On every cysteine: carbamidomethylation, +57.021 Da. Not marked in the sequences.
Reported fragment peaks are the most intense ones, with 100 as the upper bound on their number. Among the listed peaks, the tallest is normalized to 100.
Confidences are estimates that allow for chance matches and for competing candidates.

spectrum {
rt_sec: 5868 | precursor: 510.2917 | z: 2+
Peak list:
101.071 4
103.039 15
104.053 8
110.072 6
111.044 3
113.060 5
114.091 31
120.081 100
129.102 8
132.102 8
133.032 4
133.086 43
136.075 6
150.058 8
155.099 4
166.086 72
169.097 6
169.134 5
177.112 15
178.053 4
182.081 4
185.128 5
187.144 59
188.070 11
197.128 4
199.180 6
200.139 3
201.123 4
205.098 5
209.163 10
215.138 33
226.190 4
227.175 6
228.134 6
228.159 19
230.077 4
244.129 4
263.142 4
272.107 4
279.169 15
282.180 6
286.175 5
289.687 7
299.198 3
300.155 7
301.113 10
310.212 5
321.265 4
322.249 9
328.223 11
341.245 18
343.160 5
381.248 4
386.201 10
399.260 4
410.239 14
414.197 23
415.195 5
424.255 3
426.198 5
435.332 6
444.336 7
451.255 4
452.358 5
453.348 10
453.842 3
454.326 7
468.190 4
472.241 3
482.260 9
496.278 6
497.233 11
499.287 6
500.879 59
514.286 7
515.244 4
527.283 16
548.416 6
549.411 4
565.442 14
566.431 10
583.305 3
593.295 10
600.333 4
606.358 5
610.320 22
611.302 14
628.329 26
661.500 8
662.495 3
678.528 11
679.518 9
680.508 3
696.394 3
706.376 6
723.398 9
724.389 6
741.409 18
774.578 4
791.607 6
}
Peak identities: y1 = 166.09 | y2 = 279.17 | b2 = 215.14 | b3 = 328.22 | b4 = 399.26 | b5 = 514.29 | b6 = 628.33 | b7 = 741.41 | b2-H2O = 197.13 | b3-H2O = 310.21 | b4-H2O = 381.25 | b5-H2O = 496.28 | b6-H2O = 610.32 | b6-NH3 = 611.30 | b7-H2O = 723.40 | b7-NH3 = 724.39 | a2 = 187.14 | a6 = 600.33 | IAD internal = 300.16 | ADN internal = 301.11 | DNI internal = 343.16 | IADN internal = 414.20 | immonium F = 120.08
Proposed peptides:
1. TIIADNIIF - secure
Modifications: none
Elemental formula: C48H78N10O14
Precursor error: -1.0 ppm
Share of listed intensity explained: 42%
Source protein: Single-stranded DNA-binding protein, mitochondrial (SSBP1, Q04837)
Organism: Homo sapiens
Order taken from the database: T1-I2

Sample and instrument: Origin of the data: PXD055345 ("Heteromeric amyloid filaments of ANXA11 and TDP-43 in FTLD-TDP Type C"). organism=Homo sapiens. Enzymatic digestion was performed using chymotrypsin. These are HCD spectra acquired on Q Exactive Plus.